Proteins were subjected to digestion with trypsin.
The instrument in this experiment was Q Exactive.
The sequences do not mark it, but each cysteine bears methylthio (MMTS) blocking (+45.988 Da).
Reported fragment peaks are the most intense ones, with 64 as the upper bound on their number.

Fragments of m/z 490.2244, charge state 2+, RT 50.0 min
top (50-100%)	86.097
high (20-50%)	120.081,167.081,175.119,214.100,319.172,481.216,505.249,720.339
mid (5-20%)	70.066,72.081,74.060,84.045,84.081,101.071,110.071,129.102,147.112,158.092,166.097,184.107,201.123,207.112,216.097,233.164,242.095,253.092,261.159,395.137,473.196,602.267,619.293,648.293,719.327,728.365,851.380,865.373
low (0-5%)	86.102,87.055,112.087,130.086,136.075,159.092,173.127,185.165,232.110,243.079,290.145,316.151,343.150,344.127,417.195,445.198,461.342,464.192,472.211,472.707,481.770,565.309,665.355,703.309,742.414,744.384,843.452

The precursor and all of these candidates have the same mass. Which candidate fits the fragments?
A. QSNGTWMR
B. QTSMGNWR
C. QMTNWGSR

Final answer: C, QMTNWGSR.

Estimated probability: 99%
Interpreted peaks:
ion	m/z
y1 +R	175.119
y3 +GS	319.172
y4 +W	505.249
y5 +N	619.293
y6 +T	720.339
y7 +M	851.380
y1-NH3	158.092
y5-NH3	602.267
y6-NH3	703.309
b2-H2O	242.095
b2-NH3	243.079
b3-NH3	344.127
a1	101.071
a2	232.110
parent-H2O 2+	481.216
imm T	74.060
imm Q-NH3	84.045
imm N	87.055
imm R-NH3	112.087
imm W	159.092